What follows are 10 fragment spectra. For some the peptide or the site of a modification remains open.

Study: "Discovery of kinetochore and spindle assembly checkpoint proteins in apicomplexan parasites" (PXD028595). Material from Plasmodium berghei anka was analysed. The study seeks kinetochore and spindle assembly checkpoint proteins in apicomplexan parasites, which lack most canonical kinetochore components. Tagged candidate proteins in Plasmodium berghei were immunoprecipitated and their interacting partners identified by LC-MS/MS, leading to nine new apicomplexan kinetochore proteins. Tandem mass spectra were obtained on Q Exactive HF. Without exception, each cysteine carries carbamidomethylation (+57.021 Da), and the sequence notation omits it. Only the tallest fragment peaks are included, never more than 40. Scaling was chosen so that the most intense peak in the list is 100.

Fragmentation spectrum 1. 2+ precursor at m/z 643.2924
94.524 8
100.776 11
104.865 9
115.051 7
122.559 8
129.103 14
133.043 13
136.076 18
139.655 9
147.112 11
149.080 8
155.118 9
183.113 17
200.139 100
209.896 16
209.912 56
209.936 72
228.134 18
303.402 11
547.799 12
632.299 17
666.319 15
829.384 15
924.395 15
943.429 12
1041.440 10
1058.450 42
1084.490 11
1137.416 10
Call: NLN(+0.98)NYNNQYK
How sure: fairly confident, 85%
Runners-up: NLNN(+0.98)YNNQYK [doubtful, 10%]
Precursor mass error: -2.5 ppm | Explained intensity: 45% | Precursor neutral mass: 1284.570 Da
Fragment matches, assuming the first:
| m/z | ion |
|---|---|
| 129.103 | y1-H2O+ |
| 136.076 | immonium Y |
| 147.112 | y1+ |
| 200.139 | a2+ |
| 228.134 | b2+ |
| 666.319 | y5+ |
| 829.384 | y6+ |
| 943.429 | y7+ |
| 1041.440 | y8-NH3+ |
| 1058.450 | y8+ |

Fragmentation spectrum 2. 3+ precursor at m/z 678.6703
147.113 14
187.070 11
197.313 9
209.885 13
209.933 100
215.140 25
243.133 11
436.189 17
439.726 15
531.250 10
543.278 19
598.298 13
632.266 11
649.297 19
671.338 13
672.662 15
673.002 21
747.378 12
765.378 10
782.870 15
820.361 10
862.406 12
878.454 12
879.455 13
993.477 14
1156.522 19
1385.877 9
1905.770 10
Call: EIVQHSAIYDTKNDCIK
How sure: confident, 99%
Precursor mass error: +0.1 ppm | Explained intensity: 48% | Precursor neutral mass: 2032.989 Da
Fragment matches:
| m/z | ion |
|---|---|
| 147.113 | y1+ |
| 215.140 | a2+ |
| 243.133 | b2+ |
| 439.726 | b8++ |
| 632.266 | y5-NH3+ |
| 649.297 | y5+ |
| 672.662 | parent-H2O+++ |
| 673.002 | parent-NH3+++ |
| 747.378 | b7-H2O+ |
| 765.378 | b7+ |
| 782.870 | y13++ |
| 878.454 | b8+ |
| 879.455 | b8+ isotope |
| 993.477 | y8+ |
| 1156.522 | b10+ |

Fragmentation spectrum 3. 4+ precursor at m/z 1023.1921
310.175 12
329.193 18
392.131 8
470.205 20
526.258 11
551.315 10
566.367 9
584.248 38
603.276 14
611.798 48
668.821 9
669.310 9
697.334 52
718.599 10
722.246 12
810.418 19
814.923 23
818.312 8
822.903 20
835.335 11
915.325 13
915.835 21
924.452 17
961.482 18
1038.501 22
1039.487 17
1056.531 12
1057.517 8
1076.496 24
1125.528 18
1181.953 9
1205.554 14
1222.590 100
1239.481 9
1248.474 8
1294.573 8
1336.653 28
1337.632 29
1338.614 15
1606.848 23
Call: no peptide assigned
Precursor neutral mass: 4088.739 Da

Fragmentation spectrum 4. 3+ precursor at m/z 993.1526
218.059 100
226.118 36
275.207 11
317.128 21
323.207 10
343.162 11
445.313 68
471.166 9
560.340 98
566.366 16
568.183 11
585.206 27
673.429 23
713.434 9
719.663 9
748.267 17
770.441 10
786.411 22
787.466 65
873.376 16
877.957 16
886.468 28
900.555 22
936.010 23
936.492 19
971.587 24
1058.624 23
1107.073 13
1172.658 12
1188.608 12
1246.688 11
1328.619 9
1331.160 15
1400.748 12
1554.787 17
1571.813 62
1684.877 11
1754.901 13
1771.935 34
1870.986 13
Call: GCVGNNYNDIVSIGNNNNSAININ(+0.98)GLKK
How sure: confident, 99%
Precursor mass error: +0.0 ppm | Explained intensity: 85% | Precursor neutral mass: 2976.436 Da
Fragment matches:
| m/z | ion |
|---|---|
| 218.059 | b2+ |
| 275.207 | y2+ |
| 317.128 | b3+ |
| 343.162 | int NDI |
| 445.313 | y4+ |
| 471.166 | b5-NH3+ |
| 560.340 | y5+ |
| 585.206 | b6-NH3+ |
| 673.429 | y6+ |
| 748.267 | b7-NH3+ |
| 770.441 | y7-NH3+ |
| 786.411 | y15++ |
| 787.466 | y7+ |
| 877.957 | y17-NH3++ |
| 886.468 | y17++ |
| 900.555 | y8+ |
| 936.010 | y18++ |
| 971.587 | y9+ |
| 1058.624 | y10+ |
| 1107.073 | y21++ |
| 1172.658 | y11+ |
| 1188.608 | y22++ |
| 1331.160 | y25++ |
| 1400.748 | y13+ |
| 1554.787 | y15-NH3+ |
| 1571.813 | y15+ |
| 1684.877 | y16+ |
| 1754.901 | y17-NH3+ |
| 1771.935 | y17+ |
| 1870.986 | y18+ |

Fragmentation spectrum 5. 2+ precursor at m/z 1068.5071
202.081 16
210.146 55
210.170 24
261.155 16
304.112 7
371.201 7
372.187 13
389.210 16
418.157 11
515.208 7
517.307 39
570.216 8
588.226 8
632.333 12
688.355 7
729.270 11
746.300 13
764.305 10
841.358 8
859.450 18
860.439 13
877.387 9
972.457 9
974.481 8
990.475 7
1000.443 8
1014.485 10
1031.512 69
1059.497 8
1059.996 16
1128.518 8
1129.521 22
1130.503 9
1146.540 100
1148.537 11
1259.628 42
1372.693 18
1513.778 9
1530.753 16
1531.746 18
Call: NSTDSTGTLIN(+0.98)GDNLDKQNK
How sure: confident, 99%
Precursor mass error: +0.8 ppm | Explained intensity: 80% | Precursor neutral mass: 2135.000 Da
Fragment matches:
| m/z | ion |
|---|---|
| 202.081 | b2+ |
| 261.155 | y2+ |
| 304.112 | int STD |
| 371.201 | y3-H2O+ |
| 372.187 | y3-NH3+ |
| 389.210 | y3+ |
| 418.157 | b4+ |
| 517.307 | y4+ |
| 588.226 | b6-H2O+ |
| 632.333 | y5+ |
| 746.300 | b8-H2O+ |
| 764.305 | b8+ |
| 859.450 | y7+ |
| 860.439 | y7+ isotope |
| 877.387 | b9+ |
| 972.457 | b10-H2O+ |
| 974.481 | y8+ |
| 990.475 | b10+ |
| 1014.485 | y9-NH3+ |
| 1031.512 | y9+ |
| 1059.497 | parent-H2O++ |
| 1059.996 | parent-NH3++ |
| 1128.518 | y10-H2O+ |
| 1129.521 | y10-NH3+ |
| 1146.540 | y10+ |
| 1259.628 | y11+ |
| 1372.693 | y12+ |
| 1513.778 | y14-NH3+ |
| 1530.753 | y14+ |
| 1531.746 | y14+ isotope |

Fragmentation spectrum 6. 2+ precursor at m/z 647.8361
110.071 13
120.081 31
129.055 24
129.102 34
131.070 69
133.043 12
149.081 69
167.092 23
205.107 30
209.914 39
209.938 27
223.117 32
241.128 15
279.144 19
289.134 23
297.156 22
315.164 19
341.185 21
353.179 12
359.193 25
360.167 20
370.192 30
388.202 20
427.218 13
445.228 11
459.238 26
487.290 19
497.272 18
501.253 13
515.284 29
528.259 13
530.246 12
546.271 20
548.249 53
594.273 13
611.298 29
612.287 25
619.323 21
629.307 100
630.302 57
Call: not identified
Precursor neutral mass: 1293.658 Da

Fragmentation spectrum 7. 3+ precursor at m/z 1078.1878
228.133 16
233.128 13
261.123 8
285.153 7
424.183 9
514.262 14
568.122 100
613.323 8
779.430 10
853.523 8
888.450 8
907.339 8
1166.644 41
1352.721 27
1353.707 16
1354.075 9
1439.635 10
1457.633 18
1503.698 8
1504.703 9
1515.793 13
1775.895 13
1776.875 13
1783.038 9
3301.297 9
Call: no peptide assigned
Precursor neutral mass: 3231.542 Da

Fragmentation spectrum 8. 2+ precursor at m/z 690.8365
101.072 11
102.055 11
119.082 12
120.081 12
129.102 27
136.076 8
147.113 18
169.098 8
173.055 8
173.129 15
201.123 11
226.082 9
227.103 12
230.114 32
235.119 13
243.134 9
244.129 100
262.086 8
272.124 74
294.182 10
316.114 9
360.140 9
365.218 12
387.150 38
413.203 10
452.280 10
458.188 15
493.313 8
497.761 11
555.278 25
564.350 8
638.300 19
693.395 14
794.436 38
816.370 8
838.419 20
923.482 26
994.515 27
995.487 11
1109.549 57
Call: no peptide assigned
Precursor neutral mass: 1379.658 Da

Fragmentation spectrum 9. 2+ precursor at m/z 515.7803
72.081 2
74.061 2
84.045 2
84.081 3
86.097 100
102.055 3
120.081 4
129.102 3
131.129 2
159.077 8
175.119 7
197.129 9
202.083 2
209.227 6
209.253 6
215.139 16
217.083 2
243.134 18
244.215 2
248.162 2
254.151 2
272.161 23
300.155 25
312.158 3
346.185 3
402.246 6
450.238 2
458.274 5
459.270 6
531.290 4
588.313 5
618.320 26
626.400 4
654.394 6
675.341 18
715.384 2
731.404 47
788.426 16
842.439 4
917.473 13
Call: unassigned
Precursor neutral mass: 1029.546 Da

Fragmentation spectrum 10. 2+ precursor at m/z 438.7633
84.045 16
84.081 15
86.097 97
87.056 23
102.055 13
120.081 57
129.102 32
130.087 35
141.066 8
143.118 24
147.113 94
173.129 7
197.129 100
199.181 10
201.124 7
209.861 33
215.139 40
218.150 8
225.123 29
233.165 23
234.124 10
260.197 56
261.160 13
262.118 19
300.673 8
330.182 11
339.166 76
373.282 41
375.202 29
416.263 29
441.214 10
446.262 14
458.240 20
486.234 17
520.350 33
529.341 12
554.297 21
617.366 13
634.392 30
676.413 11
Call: IQ(+0.98)NLFIK
How sure: fairly confident, 85%
Runners-up: IQN(+0.98)LFIK [doubtful, 5%]
Precursor mass error: +0.4 ppm | Explained intensity: 61% | Precursor neutral mass: 875.512 Da
Fragment matches, assuming the first:
| m/z | ion |
|---|---|
| 84.081 | immonium K-NH3 |
| 86.097 | immonium L/I |
| 87.056 | immonium N |
| 120.081 | immonium F |
| 129.102 | y1-H2O+ |
| 130.087 | y1-NH3+ |
| 147.113 | y1+ |
| 215.139 | a2+ |
| 225.123 | b2-H2O+ |
| 233.165 | int LF-CO |
| 260.197 | y2+ |
| 261.160 | int LF |
| 339.166 | b3-H2O+ |
| 375.202 | int NLF |
| 520.350 | y4+ |
| 617.366 | y5-NH3+ |
| 634.392 | y5+ |